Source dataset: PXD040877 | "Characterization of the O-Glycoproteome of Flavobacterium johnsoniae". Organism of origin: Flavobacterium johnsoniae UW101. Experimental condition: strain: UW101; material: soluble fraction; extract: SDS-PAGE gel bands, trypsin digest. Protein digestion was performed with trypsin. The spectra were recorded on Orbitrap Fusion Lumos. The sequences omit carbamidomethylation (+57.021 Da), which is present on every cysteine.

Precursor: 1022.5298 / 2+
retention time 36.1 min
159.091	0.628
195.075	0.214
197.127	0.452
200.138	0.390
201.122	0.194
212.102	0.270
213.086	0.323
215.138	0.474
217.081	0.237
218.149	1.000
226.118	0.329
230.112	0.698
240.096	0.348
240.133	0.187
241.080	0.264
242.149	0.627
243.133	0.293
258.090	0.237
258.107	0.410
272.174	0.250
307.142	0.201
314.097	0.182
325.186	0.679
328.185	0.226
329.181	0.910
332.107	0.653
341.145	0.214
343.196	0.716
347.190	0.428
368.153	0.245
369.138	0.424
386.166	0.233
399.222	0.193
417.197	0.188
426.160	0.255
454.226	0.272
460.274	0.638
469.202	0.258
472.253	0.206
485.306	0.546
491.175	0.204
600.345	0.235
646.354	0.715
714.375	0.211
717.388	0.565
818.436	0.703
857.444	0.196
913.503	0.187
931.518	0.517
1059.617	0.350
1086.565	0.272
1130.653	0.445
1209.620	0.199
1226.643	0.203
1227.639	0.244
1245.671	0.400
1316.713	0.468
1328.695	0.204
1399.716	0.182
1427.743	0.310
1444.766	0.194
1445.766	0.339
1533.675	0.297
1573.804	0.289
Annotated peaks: 218.149 -> y2 +AK, 347.190 -> y3 +E, 460.274 -> y4 +L, 646.354 -> y5 +W, 717.388 -> y6 +A, 818.436 -> y7 +T, 931.518 -> y8 +L, 1059.617 -> y9 +K, 1130.653 -> y10 +A, 1245.671 -> y11 +D, 1316.713 -> y12 +A, 1444.766 -> y13 +Q, 1573.804 -> y14 +E, 242.149 -> b3 +GAL, 343.196 -> b4 +T, 200.138 -> y2-H2O, 201.122 -> y2-NH3, 329.181 -> y3-H2O, 913.503 -> y8-H2O, 1427.743 -> y13-NH3, 714.375 -> y13-NH3^2, 325.186 -> b4-H2O, 454.226 -> b5-NH3, 197.127 -> LT-H2O internal, 212.102 -> TQ-H2O internal, 215.138 -> LT internal, 230.112 -> TQ internal, 240.096 -> QE-H2O internal, 243.133 -> LE internal, 258.107 -> QE internal, 368.153 -> QEQ-H2O internal, 386.166 -> QEQ internal, 472.253 -> LTAW internal, 159.091 -> immonium W, 1445.766 -> y13 M+1
Best candidate: GALTQEQADAKLTAWLEAK 0.99
Modifications: none
Molecular formula: C90H146N24O30
Calculated mass: 2043.0637 Da
Share of listed intensity explained: 67%
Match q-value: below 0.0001
Species: Flavobacterium johnsoniae
Residues whose order the peaks leave open: G1-L3, A18-K19